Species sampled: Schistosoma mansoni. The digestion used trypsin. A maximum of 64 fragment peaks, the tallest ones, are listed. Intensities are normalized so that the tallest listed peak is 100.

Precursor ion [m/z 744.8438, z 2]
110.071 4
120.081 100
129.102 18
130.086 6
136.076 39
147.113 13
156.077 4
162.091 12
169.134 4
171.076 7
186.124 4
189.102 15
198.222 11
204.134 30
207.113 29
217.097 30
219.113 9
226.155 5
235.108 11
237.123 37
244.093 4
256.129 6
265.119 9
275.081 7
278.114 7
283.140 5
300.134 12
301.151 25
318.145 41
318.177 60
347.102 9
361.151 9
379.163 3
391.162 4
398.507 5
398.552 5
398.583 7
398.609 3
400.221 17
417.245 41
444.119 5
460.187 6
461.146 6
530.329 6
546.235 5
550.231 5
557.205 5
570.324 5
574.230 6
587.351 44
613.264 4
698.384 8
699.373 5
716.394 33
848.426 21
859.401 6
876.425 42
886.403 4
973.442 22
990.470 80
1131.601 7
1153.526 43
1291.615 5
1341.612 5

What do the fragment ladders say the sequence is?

The neutral mass is 1487.673 Da for the 2+ precursor at m/z 744.8438.

y series read C-terminus first; origin at water plus a proton (19.018):
y1 147.113: +128.095 = K
y2 204.134: +57.021 = G
y3 318.177: +114.043 = N
y4 417.245: +99.068 = V
y5 530.329: +113.084 = L/I
y6 587.351: +57.022 = G
y7 716.394: +129.043 = E
y8 876.425: +160.031 = C(+57.02)
y9 990.470: +114.045 = N
y10 1153.526: +163.056 = Y
y12 1341.612: +188.086 = a gap that may be S + T (this step gives no order)
From: last y ion; to: whole peptide (MH+); difference: 147.07 = F

The b series goes from the N-terminus, and its starting value is a proton (1.007):
b2 235.108: +234.101 = a gap that may be A + Y, or F + S, or H + P (this step gives no order)
b 613.264: +378.156 = a gap of unknown composition

From b 235.108, y 1341.612 and the neutral mass: 87.03 = S
From b 235.108, y 1153.526 and the neutral mass: 101.05 = T

The peptide matched here is FSTYNC[+57.0215]EGLVNGK; its mass is calculated as 1487.671 Da. These steps cannot tell L from I.

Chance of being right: 0.99
Peak annotations: imm(F) (120.081); y1-H2O+ (129.102); y1-NH3+ (130.086); imm(Y) (136.076); y1+ (147.113); y2-H2O+ (186.124); y2+ (204.134); a2+ (207.113); b2-H2O+ (217.097); b2+ (235.108); internal-TY-CO (237.123); internal-TY (265.119); internal-NC[+57.0215] (275.081); internal-YN (278.114); y3-NH3+ (301.151); b3-H2O+ (318.145); y3+ (318.177); internal-C[+57.0215]EG (347.102); internal-TYN-H2O (361.151); internal-TYN (379.163); y4-NH3+ (400.221); y4+ (417.245); internal-C[+57.0215]EGL (460.187); internal-NC[+57.0215]EG (461.146); y5+ (530.329); y6-NH3+ (570.324); y6+ (587.351); b5+ (613.264); y7-H2O+ (698.384); y7-NH3+ (699.373); y7+ (716.394); y8-NH3+ (859.401); y8+ (876.425); y9-NH3+ (973.442); y9+ (990.470); y10+ (1153.526); y12+ (1341.612)